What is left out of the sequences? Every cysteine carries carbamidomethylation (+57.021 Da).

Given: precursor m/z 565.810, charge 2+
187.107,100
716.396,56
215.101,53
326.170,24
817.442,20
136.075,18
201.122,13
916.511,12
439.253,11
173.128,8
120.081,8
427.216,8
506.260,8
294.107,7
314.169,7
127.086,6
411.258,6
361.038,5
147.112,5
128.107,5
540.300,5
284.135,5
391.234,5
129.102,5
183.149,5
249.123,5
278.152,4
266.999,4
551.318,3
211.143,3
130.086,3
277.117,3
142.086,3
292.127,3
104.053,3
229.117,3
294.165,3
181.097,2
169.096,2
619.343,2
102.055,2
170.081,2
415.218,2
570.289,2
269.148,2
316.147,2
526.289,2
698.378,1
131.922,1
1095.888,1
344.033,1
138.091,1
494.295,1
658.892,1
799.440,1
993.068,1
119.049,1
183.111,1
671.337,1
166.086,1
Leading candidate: DVVTPLDIMK (very high)
Mods: none; Theoretical neutral mass: 1129.6053 Da; Backbone bonds with an ion: 8 of 9; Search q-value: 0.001; From protein: Phosphatidyl synthase (DASC09_042110, A0AAV5QQN8); Protein positions: 203-212; Measured neutral mass: 1129.605 Da; Specificity: one end was not made by the enzyme; Order not fixed by the main ion series: D1-V2
Annotated peaks:
187.107,100 <a2+>
716.396,56 <y6+>
215.101,53 <b2+>
326.170,24 <PLD internal>
817.442,20 <y7+>
136.075,18 <n/a>
201.122,13 <VT internal>
916.511,12 <y8+>
439.253,11 <PLDI internal>
173.128,8 <VT-CO internal>
120.081,8 <n/a>
427.216,8 <TPLD internal>
506.260,8 <y4+>
294.107,7 <n/a>
314.169,7 <b3+>
127.086,6 <n/a>
411.258,6 <VTPL internal>
361.038,5 <n/a>
147.112,5 <y1+>
128.107,5 <n/a>
540.300,5 <n/a>
284.135,5 <n/a>
391.234,5 <y3+>
129.102,5 <y1-H2O+>
183.149,5 <PL-CO internal>
249.123,5 <n/a>
278.152,4 <y2+>
266.999,4 <n/a>
551.318,3 <n/a>
211.143,3 <PL internal>
130.086,3 <y1-NH3+>
277.117,3 <n/a>
142.086,3 <n/a>
292.127,3 <n/a>
104.053,3 <imm. M>
229.117,3 <LD internal>
294.165,3 <n/a>
181.097,2 <n/a>
169.096,2 <n/a>
619.343,2 <y5+>
102.055,2 <n/a>
170.081,2 <n/a>
415.218,2 <b4+>
570.289,2 <PLDIM internal>
269.148,2 <n/a>
316.147,2 <n/a>
526.289,2 <n/a>
698.378,1 <n/a>
131.922,1 <n/a>
1095.888,1 <n/a>
344.033,1 <n/a>
138.091,1 <n/a>
494.295,1 <n/a>
658.892,1 <n/a>
799.440,1 <y7-H2O+>
993.068,1 <n/a>
119.049,1 <n/a>
183.111,1 <VT-H2O internal>
671.337,1 <n/a>
166.086,1 <n/a>

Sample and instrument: Sample from Saccharomycopsis capsularis. The study asks whether the conserved tRNA-Leu(CAG) gene in Saccharomycopsis yeasts, which translate CUG as serine, contributes to translation, particularly during sporulation. This dataset covers a tRNA-Leu(CAG) deletion strain of S. capsularis grown under sporulation conditions, analysed by shotgun proteomics to check how CUG codons are translated. Cells scraped from YM agar after 24 days; Preomics iST lysis, LysC/trypsin digestion, optional iST fractionation; C18 nanoLC (60 or 180 min gradient) on Q Exactive, data-dependent top-12 HCD. Sample details: strain: NRRL Y-17639; genotype: tRNA-Leu(CAG) deletion; material: cells; treatment: sporulation condition; medium: YM agar; time: 24 days at 25 °C. Digest: trypsin. The data come from Q Exactive. Fragment peaks have been charge-reduced to 1+ wherever their charge could be determined.